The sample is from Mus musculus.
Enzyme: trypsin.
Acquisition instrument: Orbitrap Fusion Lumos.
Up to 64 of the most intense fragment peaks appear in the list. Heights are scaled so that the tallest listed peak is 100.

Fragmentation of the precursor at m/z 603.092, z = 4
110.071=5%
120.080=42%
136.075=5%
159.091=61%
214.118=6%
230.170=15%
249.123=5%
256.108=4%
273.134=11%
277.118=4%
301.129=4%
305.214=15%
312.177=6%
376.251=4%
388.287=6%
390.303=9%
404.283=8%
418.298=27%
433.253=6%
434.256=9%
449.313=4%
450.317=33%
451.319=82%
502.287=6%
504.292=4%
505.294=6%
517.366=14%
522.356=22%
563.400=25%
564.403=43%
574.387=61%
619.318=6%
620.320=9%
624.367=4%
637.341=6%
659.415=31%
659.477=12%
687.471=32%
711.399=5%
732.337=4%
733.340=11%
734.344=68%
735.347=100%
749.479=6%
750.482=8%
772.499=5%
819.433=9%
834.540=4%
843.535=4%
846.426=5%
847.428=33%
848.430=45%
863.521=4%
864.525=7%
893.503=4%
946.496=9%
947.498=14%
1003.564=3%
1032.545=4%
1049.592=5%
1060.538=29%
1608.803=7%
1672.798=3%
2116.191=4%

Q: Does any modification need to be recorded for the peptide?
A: Yes. What should be reported: a TMTpro tag on the N-terminus, carbamidomethylation on C11 and a TMTpro tag on K16.

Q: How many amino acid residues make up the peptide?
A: 16 residues in total.

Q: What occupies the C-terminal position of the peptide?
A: Residue: lysine (K).

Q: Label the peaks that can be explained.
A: 451.319 is y1, 522.356 is y2, 659.415 is y3, 772.499 is y4, 843.535 is y5, 1003.564 is y6, 502.287 is y6^2, 418.298 is b1, 517.366 is b2, 574.387 is b3, 687.471 is b4, 834.540 is b5, 390.303 is a1, 659.477 is a4, 110.071 is imm. H, 120.080 is imm. F, 305.214 is whole tag

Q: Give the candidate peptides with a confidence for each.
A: (+304.21)-LVGLFEDTNLC(+57.02)AIHAK(+304.21) [0.99]

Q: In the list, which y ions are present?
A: y1, y2, y3, y4, y5 and y6.

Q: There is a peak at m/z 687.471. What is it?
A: At m/z 687.471 the ion is b4, which denotes the first 4 residues (LVGL), charge 1+.

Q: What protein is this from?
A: Histone H3.3 (H3-3a, P84244), residues 101 to 116; it is shared, with other genes numbering 9.